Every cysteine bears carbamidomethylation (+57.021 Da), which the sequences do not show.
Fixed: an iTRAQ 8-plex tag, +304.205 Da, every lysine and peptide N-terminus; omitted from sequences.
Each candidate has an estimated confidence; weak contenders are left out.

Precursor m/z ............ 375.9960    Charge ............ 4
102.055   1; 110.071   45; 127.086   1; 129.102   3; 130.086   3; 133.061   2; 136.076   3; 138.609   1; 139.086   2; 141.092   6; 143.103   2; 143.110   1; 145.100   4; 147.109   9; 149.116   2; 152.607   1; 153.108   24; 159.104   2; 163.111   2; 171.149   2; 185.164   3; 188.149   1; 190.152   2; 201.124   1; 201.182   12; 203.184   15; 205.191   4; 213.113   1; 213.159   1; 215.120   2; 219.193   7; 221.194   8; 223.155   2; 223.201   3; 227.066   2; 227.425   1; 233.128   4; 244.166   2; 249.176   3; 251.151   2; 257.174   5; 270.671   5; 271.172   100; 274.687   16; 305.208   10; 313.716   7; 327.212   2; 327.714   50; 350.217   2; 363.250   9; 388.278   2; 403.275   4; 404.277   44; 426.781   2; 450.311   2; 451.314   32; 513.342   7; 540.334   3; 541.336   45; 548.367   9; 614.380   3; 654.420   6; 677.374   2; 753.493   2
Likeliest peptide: VHIVVTPK (prob. 99%)
Mods: only the fixed ones; Elemental formula: C56[13C]14H121N17[15N]2O16; Theoretical neutral mass: 1499.9649 Da; Error: -6.7 ppm; Explained intensity: 67%; Bond coverage: 7 of 7; Residues whose order the peaks leave open: none
Peak identities: [(271.172, "b2^2+"), (327.714, "b3^2+"), (110.071, "immonium H"), (541.336, "b2"), (404.277, "b1"), (451.314, "y1"), (274.687, "y2^2+"), (305.208, "intact tag"), (548.367, "y2"), (513.342, "a2"), (654.420, "b3"), (185.164, "internal IV-CO"), (753.493, "b4"), (350.217, "internal HIV"), (426.781, "b5^2+"), (251.151, "internal HI"), (223.155, "internal HI-CO"), (213.159, "internal IV")]

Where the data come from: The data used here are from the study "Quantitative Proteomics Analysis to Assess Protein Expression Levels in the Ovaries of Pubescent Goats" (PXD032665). The specimen is from Capra hircus. The sample: strain: Anhui white goat; material: ovary; itraq mix: prepubertal and pubertal ovaries. The digest was prepared with trypsin. Data were collected on Q Exactive HF.